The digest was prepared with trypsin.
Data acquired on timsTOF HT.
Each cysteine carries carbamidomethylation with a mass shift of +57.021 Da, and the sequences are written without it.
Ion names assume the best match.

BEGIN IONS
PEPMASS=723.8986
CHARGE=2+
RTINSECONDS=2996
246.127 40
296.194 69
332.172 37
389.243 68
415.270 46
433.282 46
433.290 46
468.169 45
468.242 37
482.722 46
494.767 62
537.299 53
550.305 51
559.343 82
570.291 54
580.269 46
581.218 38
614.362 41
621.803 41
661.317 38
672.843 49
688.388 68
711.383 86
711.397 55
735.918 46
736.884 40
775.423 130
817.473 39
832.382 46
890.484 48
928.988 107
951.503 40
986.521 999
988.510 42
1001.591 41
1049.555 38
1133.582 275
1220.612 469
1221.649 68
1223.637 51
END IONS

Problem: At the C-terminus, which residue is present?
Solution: That is lysine (K).

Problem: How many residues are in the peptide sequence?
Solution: 13 residues long.

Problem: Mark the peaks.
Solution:
b3-H2O+ 296.194
y3+ 389.243
y5+ 559.343
y6+ 688.388
y7+ 775.423
y9+ 986.521
y10+ 1133.582
y11+ 1220.612

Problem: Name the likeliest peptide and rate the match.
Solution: IISFPNSEGILEK - confident, 99%